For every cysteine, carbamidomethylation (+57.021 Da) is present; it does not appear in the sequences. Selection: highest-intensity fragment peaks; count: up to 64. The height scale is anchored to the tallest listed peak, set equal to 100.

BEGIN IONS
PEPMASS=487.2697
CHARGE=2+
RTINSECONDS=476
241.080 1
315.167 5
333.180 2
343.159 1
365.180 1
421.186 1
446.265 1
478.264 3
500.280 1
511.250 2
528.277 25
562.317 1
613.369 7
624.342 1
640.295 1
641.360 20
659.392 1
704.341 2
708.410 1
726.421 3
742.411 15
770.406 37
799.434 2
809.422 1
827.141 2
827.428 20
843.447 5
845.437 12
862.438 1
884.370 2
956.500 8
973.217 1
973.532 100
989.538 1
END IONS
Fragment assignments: 333.180 = y3 +EGK; 446.265 = y4 +I; 704.341 = y6 +EE; 528.277 = b4; 641.360 = b5 +I; 770.406 = b6 +E; 827.428 = b7 +G; 315.167 = y3-18; 511.250 = b4-17; 624.342 = b5-17; 809.422 = b7-18; 500.280 = a4; 613.369 = a5; 742.411 = a6; 799.434 = a7; 478.264 = prec-18^2; 973.532 = prec
Proposed sequence: LREEIEGK [0.99]
Chemical formula: C41H72N12O15
Mass error: +0.9 ppm
Bond coverage: 5 of 7
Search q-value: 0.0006
From protein: Periostin (POSTN, Q15063)
Species: Homo sapiens
Neutral mass: 972.525 Da

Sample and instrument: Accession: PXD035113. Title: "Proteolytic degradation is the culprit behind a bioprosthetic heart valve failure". The specimen is from Homo sapiens. Proteolysis was carried out with trypsin. The peptides were measured on maXis.